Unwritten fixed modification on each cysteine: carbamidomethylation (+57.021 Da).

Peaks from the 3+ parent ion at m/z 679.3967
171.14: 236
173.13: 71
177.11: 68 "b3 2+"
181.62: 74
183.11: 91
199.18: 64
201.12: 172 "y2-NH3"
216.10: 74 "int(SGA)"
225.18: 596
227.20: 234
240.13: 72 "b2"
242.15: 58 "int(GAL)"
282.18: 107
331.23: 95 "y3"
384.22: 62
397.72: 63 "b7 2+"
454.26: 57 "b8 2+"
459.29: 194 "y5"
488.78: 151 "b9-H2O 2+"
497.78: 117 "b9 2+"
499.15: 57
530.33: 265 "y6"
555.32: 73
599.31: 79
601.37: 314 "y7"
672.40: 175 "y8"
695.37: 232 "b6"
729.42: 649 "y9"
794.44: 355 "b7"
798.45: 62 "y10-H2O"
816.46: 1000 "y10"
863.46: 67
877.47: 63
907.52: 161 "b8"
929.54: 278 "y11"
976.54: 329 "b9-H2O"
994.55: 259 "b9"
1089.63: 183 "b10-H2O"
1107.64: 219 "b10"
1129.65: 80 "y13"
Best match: (-17.03)-QKIDQVVISLISGAAAGALAK
How sure: high
Elemental formula: C91H158N24O28; Theoretical neutral mass: 2035.1677 Da; Precursor mass error: +0.3 ppm; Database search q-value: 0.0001; From protein: Mitochondrial coenzyme A transporter SLC25A42 (DPCoAC, Q9VDL7); Order not fixed by the main ion series: Q1-K2, D4-V6, G17-A18, L19-K21

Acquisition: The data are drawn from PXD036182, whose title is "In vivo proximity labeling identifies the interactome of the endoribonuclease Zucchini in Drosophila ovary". The sample analysed here came from Drosophila melanogaster. For digestion, trypsin was used. Instrument and fragmentation method: Orbitrap Eclipse, HCD.